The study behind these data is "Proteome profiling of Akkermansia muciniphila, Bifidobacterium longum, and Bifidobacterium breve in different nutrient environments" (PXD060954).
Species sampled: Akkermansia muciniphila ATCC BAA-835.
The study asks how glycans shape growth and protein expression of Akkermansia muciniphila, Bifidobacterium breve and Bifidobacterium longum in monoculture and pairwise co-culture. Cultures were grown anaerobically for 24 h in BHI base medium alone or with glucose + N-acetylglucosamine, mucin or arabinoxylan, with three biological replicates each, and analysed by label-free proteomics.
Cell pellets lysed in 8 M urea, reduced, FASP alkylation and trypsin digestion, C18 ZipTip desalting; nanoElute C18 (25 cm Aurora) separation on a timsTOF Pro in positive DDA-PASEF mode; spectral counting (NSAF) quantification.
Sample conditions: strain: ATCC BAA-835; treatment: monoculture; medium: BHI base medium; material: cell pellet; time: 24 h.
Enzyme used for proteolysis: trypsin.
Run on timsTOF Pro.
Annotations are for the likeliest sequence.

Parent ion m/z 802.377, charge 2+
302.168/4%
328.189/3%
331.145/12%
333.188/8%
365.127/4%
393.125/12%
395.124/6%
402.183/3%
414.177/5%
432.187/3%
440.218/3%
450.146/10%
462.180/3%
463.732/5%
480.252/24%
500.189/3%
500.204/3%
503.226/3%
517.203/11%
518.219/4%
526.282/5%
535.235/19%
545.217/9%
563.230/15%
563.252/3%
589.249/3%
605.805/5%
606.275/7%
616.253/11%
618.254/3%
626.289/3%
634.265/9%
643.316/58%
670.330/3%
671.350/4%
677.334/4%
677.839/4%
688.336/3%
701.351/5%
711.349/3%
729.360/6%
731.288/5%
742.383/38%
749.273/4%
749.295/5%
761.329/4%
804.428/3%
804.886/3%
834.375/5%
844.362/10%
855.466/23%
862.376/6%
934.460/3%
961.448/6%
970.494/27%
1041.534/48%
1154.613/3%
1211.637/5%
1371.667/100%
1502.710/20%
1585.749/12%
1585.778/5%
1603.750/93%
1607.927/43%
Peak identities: {"333.188": "y3", "480.252": "y4", "643.316": "y5", "742.383": "y6", "855.466": "y7", "970.494": "y8", "1041.534": "y9", "1154.613": "y10", "1211.637": "y11", "1371.667": "y12", "1502.710": "y13", "393.125": "b3", "450.146": "b4", "563.230": "b5", "634.265": "b6", "749.295": "b7", "862.376": "b8", "961.448": "b9", "626.289": "y5-NH3", "677.334": "y12-H2O²⁺", "545.217": "b5-H2O", "616.253": "b6-H2O", "731.288": "b7-H2O", "844.362": "b8-H2O", "365.127": "a3", "535.235": "a5", "606.275": "a6", "1603.750": "precursor", "462.180": "int(MC[Carbamidomethyl]GL)", "677.839": "y12-H2O²⁺ isotope"}
Matches:
1. TMC[Carbamidomethyl]GLADLVYFSAR (90%)
Modifications: carbamidomethylation on C3 | Elemental formula: C70H110N18O21S2 | Monoisotopic mass: 1602.7534 Da | From protein: Tryptophanase (Amuc_1995, B2UP35) | Position in protein: 257-270 | Stretches of unproven order: S12-R14